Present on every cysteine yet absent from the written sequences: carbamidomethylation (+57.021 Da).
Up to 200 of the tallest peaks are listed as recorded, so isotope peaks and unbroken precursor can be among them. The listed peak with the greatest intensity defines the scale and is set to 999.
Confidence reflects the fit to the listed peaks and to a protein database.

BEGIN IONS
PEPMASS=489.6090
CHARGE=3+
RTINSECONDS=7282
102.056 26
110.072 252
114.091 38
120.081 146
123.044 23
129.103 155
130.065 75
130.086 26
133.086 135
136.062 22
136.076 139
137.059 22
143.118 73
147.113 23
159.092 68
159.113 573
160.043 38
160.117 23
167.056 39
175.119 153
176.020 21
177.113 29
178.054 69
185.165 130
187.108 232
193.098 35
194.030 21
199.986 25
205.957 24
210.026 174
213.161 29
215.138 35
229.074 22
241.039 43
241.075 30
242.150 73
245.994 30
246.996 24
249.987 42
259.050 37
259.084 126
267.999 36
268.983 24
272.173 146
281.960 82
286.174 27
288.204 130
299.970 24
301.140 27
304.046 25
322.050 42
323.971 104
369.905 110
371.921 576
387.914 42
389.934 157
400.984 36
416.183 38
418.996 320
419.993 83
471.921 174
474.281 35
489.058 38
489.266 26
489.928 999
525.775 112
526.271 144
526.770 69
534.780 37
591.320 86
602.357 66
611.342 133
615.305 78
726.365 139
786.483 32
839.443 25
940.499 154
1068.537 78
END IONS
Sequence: SVVLQTIDHLWR [90%] / SVVLQTLDHLWR [10%]
PTMs: none; Elemental formula: C67H107N19O18; Precursor error: +0.7 ppm; Share of listed intensity explained: 30%; Neutral mass: 1465.805 Da
Ions assigned, assuming the first: 110.072: Imm-H | 159.092: Imm-W | 159.113: a2 | 160.117: a2 iso1 | 175.119: y1 | 187.108: b2 | 286.174: b3 | 474.281: y3 | 525.775: y8-H2O++ | 526.271: y8-NH3++ | 526.770: y8-NH3++ iso1 | 534.780: y8++ | 591.320: y9++ | 611.342: y4 | 726.365: y5 | 839.443: y6 | 940.499: y7 | 1068.537: y8

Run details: Digestion protease: trypsin. The mass spectrometer used for acquisition was Q Exactive.